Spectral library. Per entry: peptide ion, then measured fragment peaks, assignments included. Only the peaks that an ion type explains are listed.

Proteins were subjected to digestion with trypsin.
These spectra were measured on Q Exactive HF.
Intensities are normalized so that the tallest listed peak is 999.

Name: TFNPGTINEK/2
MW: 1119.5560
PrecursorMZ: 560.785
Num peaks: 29
84.045 49 immonium E-H2O
84.081 112 immonium K-NH3
86.097 357 immonium L/I
87.056 173 immonium N
102.055 35 immonium E
120.081 227 immonium F
129.102 160 y1-H2O
130.087 82 y1-NH3
147.113 175 y1
187.143 16 internal-TI-CO
212.102 40 internal-NP
215.139 33 internal-TI
221.128 999 a2
249.123 237 b2
256.129 35 internal-PGT
258.145 21 y2-H2O
262.117 64 internal-FN
363.167 65 b3
369.211 18 internal-PGTI
373.169 42 y3-NH3
379.705 94 y7^2
390.198 167 y3
483.255 17 internal-PGTIN
503.282 59 y4
604.324 44 y5
612.293 45 internal-PGTINE
661.352 73 y6
758.402 287 y7
872.444 58 y8
Estimated confidence: confident, 99%

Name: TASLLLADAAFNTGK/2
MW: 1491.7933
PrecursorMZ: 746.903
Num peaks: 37
120.081 999 immonium F
129.102 582 y1-H2O
130.087 326 y1-NH3
145.097 580 a2
147.112 650 y1
173.092 727 b2
173.128 198 internal-SL-CO
185.128 159 internal-LA
199.180 140 internal-LL-CO
201.123 679 internal-SL
204.134 130 y2
216.098 340 internal-NT
227.175 329 internal-LL
242.112 998 b3-H2O
258.109 370 internal-ADA
260.125 639 b3
296.198 124 internal-SLL-H2O
305.180 396 y3
314.207 169 internal-SLL
329.144 190 internal-ADAA
355.196 760 b4-H2O
373.207 141 b4
419.223 530 y4
458.297 118 a5
468.281 191 b5-H2O
486.291 131 b5
566.296 589 y5
637.330 317 y6
690.356 297 y7-H2O
708.364 372 y7
805.388 403 y8-H2O
823.387 542 y8
876.424 309 y9-H2O
894.431 934 y9
1007.518 686 y10
1008.506 341 y10 iso1
1120.587 351 y11
Estimated confidence: confident, 99%

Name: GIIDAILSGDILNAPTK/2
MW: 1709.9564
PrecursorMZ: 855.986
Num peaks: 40
129.102 62 y1-H2O
143.118 502 a2
147.112 196 y1
171.112 359 b2
199.107 160 internal-PT
201.123 61 internal-LS
227.174 61 internal-II
228.132 73 internal-LN
229.119 279 internal-ID
248.159 148 y2
260.086 69 internal-SGD
284.196 168 b3
286.139 83 internal-GDI
299.172 55 internal-LNA
300.155 611 internal-IDA
327.200 57 y3-H2O
342.199 71 internal-IID
345.213 999 y3
373.170 220 internal-LSGD
381.212 53 b4-H2O
385.244 79 internal-AILS
399.223 196 b4
413.239 191 internal-IIDA
416.250 534 y4
442.267 378 a5
452.250 73 b5-H2O
470.260 808 b5
513.262 157 y5-NH3
530.294 496 y5
531.290 146 y5 iso1
555.350 83 a6
583.343 166 b6
643.379 247 y6
756.463 313 y7
757.455 52 y7 iso1
928.510 512 y9
1015.538 765 y10
1128.626 684 y11
1241.692 144 y12
1427.772 67 y14
Estimated confidence: confident, 99%